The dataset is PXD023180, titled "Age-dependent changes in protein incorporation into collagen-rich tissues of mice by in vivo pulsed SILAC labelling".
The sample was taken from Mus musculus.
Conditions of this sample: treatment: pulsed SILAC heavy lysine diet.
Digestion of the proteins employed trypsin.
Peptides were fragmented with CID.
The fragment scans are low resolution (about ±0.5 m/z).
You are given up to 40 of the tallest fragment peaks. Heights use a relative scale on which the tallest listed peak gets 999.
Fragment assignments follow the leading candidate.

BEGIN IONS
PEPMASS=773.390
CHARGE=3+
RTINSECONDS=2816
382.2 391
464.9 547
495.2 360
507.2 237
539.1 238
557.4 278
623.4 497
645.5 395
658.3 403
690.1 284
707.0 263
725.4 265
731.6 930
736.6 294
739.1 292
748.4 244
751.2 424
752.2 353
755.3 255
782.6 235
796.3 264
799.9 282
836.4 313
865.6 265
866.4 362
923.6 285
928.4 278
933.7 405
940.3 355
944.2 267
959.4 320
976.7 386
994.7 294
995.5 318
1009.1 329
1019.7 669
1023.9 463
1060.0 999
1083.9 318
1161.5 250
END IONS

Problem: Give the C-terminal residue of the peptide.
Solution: It is lysine (K).

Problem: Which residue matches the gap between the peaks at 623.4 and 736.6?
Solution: Spacing 113.2 -> leucine or isoleucine (L/I), residue mass 113.1.

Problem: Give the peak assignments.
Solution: {"y4": 382.2, "y5": 495.2, "y14³⁺": 557.4, "y6": 623.4, "y12²⁺": 690.1, "y18³⁺": 707.0, "y7": 736.6, "y8": 865.6, "b8": 940.3, "y16²⁺": 959.4, "y9": 994.7, "b17²⁺": 1019.7, "y17²⁺": 1023.9, "y18²⁺": 1060.0, "b19²⁺": 1083.9, "b10": 1161.5}

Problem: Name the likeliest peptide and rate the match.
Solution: AEAETFYQSK[Label:13C(6)]YEELQITAGK[Label:13C(6)]
Conf.: firm

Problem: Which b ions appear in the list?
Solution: b8, b10, b17 and b19.

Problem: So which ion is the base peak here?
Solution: At m/z 1060.0 the ion is y18²⁺, which denotes the last 18 residues (AETFYQSKYEELQITAGK), charge 2+.

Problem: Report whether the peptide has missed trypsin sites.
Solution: The peptide contains none.